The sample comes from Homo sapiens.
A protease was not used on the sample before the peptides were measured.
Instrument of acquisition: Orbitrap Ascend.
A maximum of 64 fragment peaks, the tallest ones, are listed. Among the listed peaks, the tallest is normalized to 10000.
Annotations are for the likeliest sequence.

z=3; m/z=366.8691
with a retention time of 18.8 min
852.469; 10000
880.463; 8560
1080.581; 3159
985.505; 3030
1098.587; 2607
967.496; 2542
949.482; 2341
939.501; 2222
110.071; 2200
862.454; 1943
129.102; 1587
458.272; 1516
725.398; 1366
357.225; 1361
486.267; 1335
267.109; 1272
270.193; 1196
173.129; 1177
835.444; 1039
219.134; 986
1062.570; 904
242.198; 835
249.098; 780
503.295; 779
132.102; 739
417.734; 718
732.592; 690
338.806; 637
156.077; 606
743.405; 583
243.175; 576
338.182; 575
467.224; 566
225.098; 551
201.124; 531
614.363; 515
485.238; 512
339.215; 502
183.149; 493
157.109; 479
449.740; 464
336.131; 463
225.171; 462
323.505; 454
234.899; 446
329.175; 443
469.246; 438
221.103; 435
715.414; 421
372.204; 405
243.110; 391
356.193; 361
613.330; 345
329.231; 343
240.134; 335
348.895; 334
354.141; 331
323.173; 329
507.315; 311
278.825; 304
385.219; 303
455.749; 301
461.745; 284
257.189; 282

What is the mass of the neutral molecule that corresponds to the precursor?
It is 1097.585 Da, since (m/z − 1.00728) × 3 gives that value.

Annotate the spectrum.
132.102 is y1; 219.134 is y2; 356.193 is y3; 485.238 is y4; 613.330 is y5; 270.193 is b2; 357.225 is b3; 486.267 is b4; 614.363 is b5; 743.405 is b6; 372.204 is b6²⁺; 880.463 is b7; 967.496 is b8; 201.124 is y2-H2O; 338.182 is y3-H2O; 467.224 is y4-H2O; 339.215 is b3-H2O; 469.246 is b4-NH3; 725.398 is b6-H2O; 862.454 is b7-H2O; 949.482 is b8-H2O; 242.198 is a2; 329.231 is a3; 458.272 is a4; 715.414 is a6; 852.469 is a7; 939.501 is a8; 1098.587 is prec; 225.098 is internal-HS; 249.098 is internal-EH-H2O; 267.109 is internal-EH; 336.131 is internal-EHS-H2O; 354.141 is internal-EHS; 110.071 is H immonium

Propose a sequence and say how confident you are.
{"RISEKEHSL": "near certain"}

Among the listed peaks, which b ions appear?
b2, b3, b4, b5, b6, b7 and b8.

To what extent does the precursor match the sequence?
The theoretical value, m/z 366.8683, yields a relative error of +2.3 ppm.